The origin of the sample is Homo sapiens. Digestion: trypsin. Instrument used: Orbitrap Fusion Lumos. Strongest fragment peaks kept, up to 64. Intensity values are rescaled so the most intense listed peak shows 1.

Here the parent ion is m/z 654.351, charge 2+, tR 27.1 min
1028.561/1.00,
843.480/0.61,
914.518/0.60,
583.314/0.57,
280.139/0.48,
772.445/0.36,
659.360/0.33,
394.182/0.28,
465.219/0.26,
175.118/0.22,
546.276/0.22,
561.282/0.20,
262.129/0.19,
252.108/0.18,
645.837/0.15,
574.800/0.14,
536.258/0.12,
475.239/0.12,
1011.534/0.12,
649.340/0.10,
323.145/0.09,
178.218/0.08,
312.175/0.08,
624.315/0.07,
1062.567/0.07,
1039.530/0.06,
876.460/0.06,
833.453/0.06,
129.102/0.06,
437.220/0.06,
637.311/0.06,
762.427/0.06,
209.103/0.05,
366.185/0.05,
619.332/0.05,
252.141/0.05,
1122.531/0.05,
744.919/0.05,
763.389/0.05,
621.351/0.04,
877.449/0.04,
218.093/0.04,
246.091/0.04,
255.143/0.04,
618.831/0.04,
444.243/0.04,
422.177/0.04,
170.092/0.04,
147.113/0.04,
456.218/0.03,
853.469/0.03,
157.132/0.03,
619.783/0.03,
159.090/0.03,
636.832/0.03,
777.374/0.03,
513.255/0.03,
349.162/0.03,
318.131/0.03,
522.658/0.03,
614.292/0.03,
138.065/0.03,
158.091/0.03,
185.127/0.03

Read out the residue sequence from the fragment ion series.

The precursor is at m/z 654.351, its charge is 2+, and its neutral mass is 1306.687 Da.

Start at 19.018 (water plus a proton) and follow the y series from the C-terminus:
y1 175.118: +156.100 = R
y2 312.175: +137.057 = H
y3 475.239: +163.064 = Y
y4 546.276: +71.037 = A
y5 659.360: +113.084 = L/I
y6 772.445: +113.085 = L/I
y7 843.480: +71.035 = A
y8 914.518: +71.038 = A
y9 1028.561: +114.043 = N
From: last y ion; to: whole peptide (MH+); difference: 279.13 = a gap of unknown composition

b ladder, read from the N-terminal end, beginning with a proton (1.007):
b(n) 280.139: +279.132 = a gap of unknown composition
b(n) 394.182: +114.043 = N
b(n) 465.219: +71.037 = A
b(n) 536.258: +71.039 = A
b(n) 649.340: +113.082 = L/I
b(n) 762.427: +113.087 = L/I
b(n) 833.453: +71.026 = A
Taking water and the last b ion from MH+ leaves 456.23 = a gap of unknown composition

Sequence with mass gaps: <279.132>NAALLAYHR. Any L could be I.

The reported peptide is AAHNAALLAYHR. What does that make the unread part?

279.132 = AAH (calculated 279.133)
Its calculated mass is 1306.689 Da, and the precursor gives 1306.687.

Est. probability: 99%
Fragment assignments: 157.132 [AL-CO internal]; 158.091 [y1-NH3]; 175.118 [y1]; 185.127 [AL internal]; 209.103 [AH internal]; 252.108 [HN internal]; 262.129 [b3-H2O]; 280.139 [b3]; 312.175 [y2]; 323.145 [AHN internal]; 366.185 [a4]; 394.182 [b4]; 465.219 [b5]; 475.239 [y3]; 536.258 [b6]; 546.276 [y4]; 574.800 [y10-NH3 2+]; 583.314 [y10 2+]; 618.831 [y11 2+]; 619.332 [y11 2+ isotope]; 645.837 [prec-NH3 2+]; 649.340 [b7]; 659.360 [y5]; 762.427 [b8]; 772.445 [y6]; 833.453 [b9]; 843.480 [y7]; 914.518 [y8]; 1011.534 [y9-NH3]; 1028.561 [y9]